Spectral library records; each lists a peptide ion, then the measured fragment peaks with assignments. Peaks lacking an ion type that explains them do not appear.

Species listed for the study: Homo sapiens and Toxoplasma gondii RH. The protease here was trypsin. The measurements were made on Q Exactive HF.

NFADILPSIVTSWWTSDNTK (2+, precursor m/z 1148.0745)
234.124	3	a2
262.119	4	b2
333.154	3	b3
334.137	1	internal FAD
397.246	1	internal PSIV
431.157	3	b4-NH3
448.183	14	b4
533.273	4	a5
544.244	3	b5-NH3
561.266	9	b5
564.262	3	y5
657.324	1	b6-NH3
665.312	8	y6
674.354	2	b6
771.403	2	b7
851.393	13	y7
1037.468	11	y8
1124.505	13	y9
1225.547	17	y10
1324.633	13	y11
1603.767	12	y14-H2O
1621.786	100	y14
Confidence: 0.99

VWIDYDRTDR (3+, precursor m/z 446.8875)
136.076	17	Y immonium
175.119	43	y1
274.151	14	y4^2
371.240	14	a3
413.197	77	y6^2
470.709	32	y7^2
527.251	98	y8^2
620.293	100	y9^2
645.294	18	y5-NH3
808.362	28	y6-NH3
923.382	51	y7-NH3
1032.488	24	b8-NH3
Confidence: 0.99

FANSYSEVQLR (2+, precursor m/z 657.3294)
120.081	10	F immonium
136.076	4	Y immonium
175.120	8	y1
191.118	6	a2
219.113	5	b2
416.263	5	y3
515.332	16	y4
644.378	16	y5
648.325	4	precursor-H2O^2
731.405	100	y6
894.469	91	y7
981.504	71	y8
1078.520	33	y9-NH3
1095.544	85	y9
1149.560	9	y10-NH3
1166.583	25	y10
Confidence: 0.99

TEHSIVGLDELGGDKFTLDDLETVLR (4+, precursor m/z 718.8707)
120.081	7	F immonium
175.120	7	y1
201.124	5	internal SI
228.135	3	internal LGG
245.077	4	internal DE
288.203	6	y2
358.172	4	internal GGDK
368.157	5	b3
387.272	3	y3
437.179	5	b4-H2O
455.188	9	b4
488.320	39	y4
550.264	12	b5-H2O
568.274	26	b5
599.354	7	y5-H2O
617.365	56	y5
667.343	33	b6
724.362	23	b7
730.448	22	y6
827.458	18	y7-H2O
830.930	10	y15-H2O^2
837.446	25	b8
839.939	24	y15^2
845.467	49	y7
952.481	35	b9
960.503	83	y8
1073.582	46	y9
1081.520	82	b10
1094.555	43	y20-H2O^2
1174.630	100	y10
1321.704	70	y11
Confidence: 0.99

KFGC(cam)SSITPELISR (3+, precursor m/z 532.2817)
120.081	2	F immonium
175.119	4	y1
245.128	2	y2-NH3
340.187	4	internal PEL
357.711	8	y6^2
375.234	6	y3
441.212	2	b8^2
488.319	23	y4
493.220	3	b4
599.349	3	y5-H2O
617.363	26	y5
649.276	7	b6-H2O
667.286	8	b6
697.383	4	y6-NH3
714.414	100	y6
780.363	19	b7
815.462	18	y7
Confidence: 0.99